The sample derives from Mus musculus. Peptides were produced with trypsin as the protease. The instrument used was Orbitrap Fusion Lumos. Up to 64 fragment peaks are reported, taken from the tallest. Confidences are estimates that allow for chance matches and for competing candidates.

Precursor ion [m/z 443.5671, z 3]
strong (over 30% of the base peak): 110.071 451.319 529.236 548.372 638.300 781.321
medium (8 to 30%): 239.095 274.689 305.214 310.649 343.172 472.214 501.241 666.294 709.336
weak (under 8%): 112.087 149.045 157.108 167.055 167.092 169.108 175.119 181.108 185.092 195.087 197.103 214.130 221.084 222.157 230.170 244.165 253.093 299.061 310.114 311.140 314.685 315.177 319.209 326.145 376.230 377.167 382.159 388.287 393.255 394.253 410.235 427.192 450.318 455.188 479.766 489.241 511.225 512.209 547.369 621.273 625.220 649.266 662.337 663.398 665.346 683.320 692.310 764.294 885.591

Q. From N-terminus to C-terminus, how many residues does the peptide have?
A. It contains 9 residues.

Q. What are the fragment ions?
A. 451.319 y1, 548.372 y2, 274.689 y2(2+), 663.398 y3, 214.130 b2, 343.172 b3, 472.214 b4, 529.236 b5, 666.294 b6, 781.321 b7, 197.103 b2-NH3, 326.145 b3-NH3, 455.188 b4-NH3, 511.225 b5-H2O, 512.209 b5-NH3, 649.266 b6-NH3, 764.294 b7-NH3, 382.159 b7-H2O(2+), 315.177 a3, 501.241 a5, 638.300 a6, 167.092 internal GH-CO, 195.087 internal GH, 253.093 internal HD, 310.114 internal GHD, 110.071 imm(H), 112.087 imm(R-NH3), 305.214 tag ion

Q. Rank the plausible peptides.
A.
1) RGEEGHDPK[+304.2071] (almost certain)

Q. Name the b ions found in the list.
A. b2, b3, b4, b5, b6 and b7.